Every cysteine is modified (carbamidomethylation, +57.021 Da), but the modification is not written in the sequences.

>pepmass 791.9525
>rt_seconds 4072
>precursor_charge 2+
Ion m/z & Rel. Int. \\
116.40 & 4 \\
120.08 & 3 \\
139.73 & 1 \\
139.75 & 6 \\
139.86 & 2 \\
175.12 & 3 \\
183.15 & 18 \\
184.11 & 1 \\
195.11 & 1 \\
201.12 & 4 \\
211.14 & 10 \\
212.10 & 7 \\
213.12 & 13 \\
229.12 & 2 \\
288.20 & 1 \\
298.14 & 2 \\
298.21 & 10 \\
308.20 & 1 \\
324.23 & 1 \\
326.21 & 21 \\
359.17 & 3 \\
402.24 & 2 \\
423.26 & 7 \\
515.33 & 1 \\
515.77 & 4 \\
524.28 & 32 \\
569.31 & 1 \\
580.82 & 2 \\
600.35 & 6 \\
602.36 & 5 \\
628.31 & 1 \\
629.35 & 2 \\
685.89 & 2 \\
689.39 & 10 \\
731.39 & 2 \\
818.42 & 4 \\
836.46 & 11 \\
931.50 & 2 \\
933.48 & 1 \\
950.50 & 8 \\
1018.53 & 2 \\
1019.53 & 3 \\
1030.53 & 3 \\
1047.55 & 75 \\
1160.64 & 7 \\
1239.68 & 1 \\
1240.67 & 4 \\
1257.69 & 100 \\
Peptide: (+27.99)-IALPLPNFSSLNLR (good)
Chemical formula: C73H119N19O20 | Monoisotopic mass: 1581.8879 Da | Bonds covered: 12 of 13 | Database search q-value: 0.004 | Precursor neutral mass: 1581.890 Da
Annotated peaks:
| m/z | ion |
|---|---|
| 1257.69 | y11 |
| 1047.55 | y9 |
| 524.28 | y9²⁺ |
| 326.21 | b3 |
| 183.15 | int(LP-CO) |
| 213.12 | b2 |
| 836.46 | y7 |
| 211.14 | int(LP) |
| 689.39 | y6 |
| 298.21 | a3 |
| 950.50 | y8 |
| 212.10 | int(PN) |
| 423.26 | b4 |
| 1160.64 | y10 |
| 602.36 | y5 |
| 515.77 | y9-NH3²⁺ |
| 201.12 | int(SL) |
| 1240.67 | y11-NH3 |
| 1030.53 | y9-NH3 |
| 175.12 | y1 |
| 120.08 | Imm-F |
| 359.17 | int(PNF) |
| 580.82 | y10²⁺ |
| 629.35 | y11²⁺ |
| 402.24 | y3 |
| 685.89 | y12²⁺ |
| 933.48 | y8-NH3 |
| 184.11 | int(PN-CO) |
| 1239.68 | y11-H2O |
| 569.31 | int(PLPNF) |
| 308.20 | b3-H2O |
| 288.20 | y2 |
| 195.11 | b2-H2O |
| 515.33 | y4 |
| 324.23 | int(LPL) |

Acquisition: Sample organism: Canis lupus lupus. Sample conditions: material: periodontal ligament stem cells. Cleavage enzyme: trypsin. Tandem mass spectra were obtained on Q Exactive.